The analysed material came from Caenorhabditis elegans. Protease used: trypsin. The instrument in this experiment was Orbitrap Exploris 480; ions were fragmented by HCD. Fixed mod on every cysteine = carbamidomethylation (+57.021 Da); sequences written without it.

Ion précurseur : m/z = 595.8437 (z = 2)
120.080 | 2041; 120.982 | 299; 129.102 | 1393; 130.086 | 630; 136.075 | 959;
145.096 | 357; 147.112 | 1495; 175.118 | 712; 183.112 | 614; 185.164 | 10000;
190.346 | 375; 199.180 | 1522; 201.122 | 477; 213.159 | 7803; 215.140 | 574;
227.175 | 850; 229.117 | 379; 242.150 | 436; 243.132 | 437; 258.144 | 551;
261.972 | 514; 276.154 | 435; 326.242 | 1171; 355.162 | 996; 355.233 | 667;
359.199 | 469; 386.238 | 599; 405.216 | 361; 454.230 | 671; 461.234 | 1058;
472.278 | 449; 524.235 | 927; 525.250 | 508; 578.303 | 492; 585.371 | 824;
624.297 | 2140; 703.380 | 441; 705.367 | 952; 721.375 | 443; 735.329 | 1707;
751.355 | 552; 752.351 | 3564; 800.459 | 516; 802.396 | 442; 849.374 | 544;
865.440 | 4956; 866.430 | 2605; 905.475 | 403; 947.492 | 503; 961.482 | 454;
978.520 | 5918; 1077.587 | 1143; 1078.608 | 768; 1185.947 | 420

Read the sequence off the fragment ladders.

The uncharged mass of the precursor at m/z 595.8437 (2+) is 1189.673 Da.

y ladder as read from the C-terminus, with water plus a proton (19.018) as the base:
y1 147.112: +128.094 = K
y2 276.154: +129.042 = E
y4 461.234: +185.080 = possibly A + N, or G + Q (order not shown)
y5 624.297: +163.063 = Y
y6 752.351: +128.054 = Q
y7 865.440: +113.089 = L/I
y8 978.520: +113.080 = L/I
y9 1077.587: +99.067 = V
End of the y ladder to MH+: 113.09 = L/I

b series, read from the N-terminus, starting from a proton (1.007):
b2 213.159: +212.152 = possibly L/I + V (order not shown)
b3 326.242: +113.083 = L/I

The steps fix LVLLQY[185.080]EK, where a mass stands for residues that they leave open. Mass does not tell L from I, so L stands for either.

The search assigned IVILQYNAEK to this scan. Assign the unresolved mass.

- NA: calculated 185.080, observed 185.080
Total: 1189.671 Da calculated, 1189.673 Da from the precursor.

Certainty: 0.99
What each peak is: 129.102 y1-H2O; 130.086 y1-NH3; 136.075 immonium Y; 147.112 y1; 185.164 a2; 199.180 int. IL-CO; 213.159 b2; 227.175 int. IL; 242.150 int. LQ; 258.144 y2-H2O; 276.154 y2; 326.242 b3; 355.233 int. ILQ; 461.234 y4; 624.297 y5; 735.329 y6-NH3; 752.351 y6; 865.440 y7; 978.520 y8; 1077.587 y9